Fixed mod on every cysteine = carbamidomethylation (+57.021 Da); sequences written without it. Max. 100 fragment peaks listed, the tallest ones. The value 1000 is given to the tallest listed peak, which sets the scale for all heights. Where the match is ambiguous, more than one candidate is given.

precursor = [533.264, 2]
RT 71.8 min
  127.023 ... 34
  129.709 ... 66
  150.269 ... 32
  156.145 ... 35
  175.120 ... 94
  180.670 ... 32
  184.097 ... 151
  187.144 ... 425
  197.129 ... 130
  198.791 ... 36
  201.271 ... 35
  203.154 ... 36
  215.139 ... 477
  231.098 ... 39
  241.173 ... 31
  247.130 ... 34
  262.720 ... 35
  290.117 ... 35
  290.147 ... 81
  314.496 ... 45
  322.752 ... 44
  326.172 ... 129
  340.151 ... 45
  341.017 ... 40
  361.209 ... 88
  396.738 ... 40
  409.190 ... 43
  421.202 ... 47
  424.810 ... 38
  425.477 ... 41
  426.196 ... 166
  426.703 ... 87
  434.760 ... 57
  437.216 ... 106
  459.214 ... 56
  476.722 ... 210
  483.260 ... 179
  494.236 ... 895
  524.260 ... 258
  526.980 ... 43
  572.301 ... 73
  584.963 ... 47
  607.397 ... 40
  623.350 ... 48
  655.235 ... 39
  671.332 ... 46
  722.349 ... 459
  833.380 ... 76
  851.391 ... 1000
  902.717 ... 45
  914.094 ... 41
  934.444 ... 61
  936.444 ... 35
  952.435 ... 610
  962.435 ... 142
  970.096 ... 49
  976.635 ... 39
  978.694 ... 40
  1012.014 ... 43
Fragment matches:
mz,ion
175.120,y1
187.144,a2
197.129,b2-18
215.139,b2
231.098,internal-TE
290.147,y2
326.172,b3-18
426.196,y6^2
437.216,y3
476.722,y7^2
494.236,y4
524.260,precursor-18^2
572.301,b4
722.349,y5
833.380,y6-18
851.391,y6
952.435,y7
Call: LTEK[Succinyl]GFDR
Certainty: very high
Alternatives: none
Elemental formula: C46H72N12O17; Calculated monoisotopic mass: 1064.5138 Da; Share of listed intensity explained: 70%; Bond coverage: 7 of 7; Residues the ladder does not order: none

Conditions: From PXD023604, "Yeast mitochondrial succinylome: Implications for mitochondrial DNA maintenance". Sample organism: Saccharomyces cerevisiae. Sample conditions: material: mitochondria (mitoplasts); genotype: wild type; extract: anti-succinyllysine enrichment. The digest was prepared with trypsin. Run on LTQ Orbitrap Elite, fragmented with HCD.